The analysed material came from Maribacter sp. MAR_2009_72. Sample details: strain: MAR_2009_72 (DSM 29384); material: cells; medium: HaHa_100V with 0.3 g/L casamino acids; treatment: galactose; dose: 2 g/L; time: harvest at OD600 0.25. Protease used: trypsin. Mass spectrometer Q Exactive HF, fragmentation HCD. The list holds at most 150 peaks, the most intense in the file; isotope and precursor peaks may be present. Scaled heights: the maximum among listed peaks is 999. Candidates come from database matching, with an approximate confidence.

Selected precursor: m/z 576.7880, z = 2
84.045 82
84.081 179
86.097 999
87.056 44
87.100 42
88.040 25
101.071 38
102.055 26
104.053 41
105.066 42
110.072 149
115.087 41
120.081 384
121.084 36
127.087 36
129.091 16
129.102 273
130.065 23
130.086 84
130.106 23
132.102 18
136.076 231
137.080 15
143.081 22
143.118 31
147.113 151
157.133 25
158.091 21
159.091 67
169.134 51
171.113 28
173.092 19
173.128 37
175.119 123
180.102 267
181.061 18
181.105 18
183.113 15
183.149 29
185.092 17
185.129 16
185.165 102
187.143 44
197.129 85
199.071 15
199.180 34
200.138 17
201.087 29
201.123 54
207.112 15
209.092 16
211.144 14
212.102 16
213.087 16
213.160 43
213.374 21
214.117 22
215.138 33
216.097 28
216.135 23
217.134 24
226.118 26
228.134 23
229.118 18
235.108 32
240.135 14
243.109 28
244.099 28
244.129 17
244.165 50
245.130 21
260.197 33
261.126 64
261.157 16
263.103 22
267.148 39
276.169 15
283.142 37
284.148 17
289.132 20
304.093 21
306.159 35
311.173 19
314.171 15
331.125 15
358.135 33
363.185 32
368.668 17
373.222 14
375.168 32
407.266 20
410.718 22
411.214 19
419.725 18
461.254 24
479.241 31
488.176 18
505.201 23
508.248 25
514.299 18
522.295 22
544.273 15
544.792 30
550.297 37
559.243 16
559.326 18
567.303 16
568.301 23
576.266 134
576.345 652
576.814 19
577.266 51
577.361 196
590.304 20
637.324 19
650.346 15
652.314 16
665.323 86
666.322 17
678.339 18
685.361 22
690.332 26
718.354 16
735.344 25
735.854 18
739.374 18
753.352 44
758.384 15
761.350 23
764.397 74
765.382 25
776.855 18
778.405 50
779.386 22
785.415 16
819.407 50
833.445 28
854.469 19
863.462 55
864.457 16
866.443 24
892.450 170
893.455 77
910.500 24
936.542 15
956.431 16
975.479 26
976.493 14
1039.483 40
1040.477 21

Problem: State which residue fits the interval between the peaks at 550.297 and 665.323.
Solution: A gap of 115.026 fits aspartate (D), residue mass 115.027.

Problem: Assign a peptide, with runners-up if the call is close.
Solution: IM(ox)NLDRFDI, 0.99

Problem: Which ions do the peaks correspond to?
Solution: 86.10 (Imm-L/I); 120.08 (Imm-F); 892.45 (y(7)); 665.32 (y(5)); 197.13 (b(2)-CH4SO); 893.46 (y(7) isotope); 261.13 (b(2)); 778.41 (y(6)); 87.06 (Imm-N); 87.10 (Imm-L/I isotope); 104.05 (Imm-M); 1039.48 (y(8)); 550.30 (y(4)); 121.08 (Imm-F isotope); 375.17 (b(3)); 544.79 (p-CH4SO^2+); 88.04 (Imm-D); 311.17 (b(3)-CH4SO); 132.10 (y(1)); 229.12 (y(2)-H2O); 666.32 (y(5) isotope)
Further peaks fit a co-eluting peptide: FFKDNTLVNQDFIK [z=3] - 147.11 (y(1)); 260.20 (y(2)); 407.27 (y(3)); 650.35 (y(5)); 753.35 (b(6)); 863.46 (y(7)); 866.44 (b(7))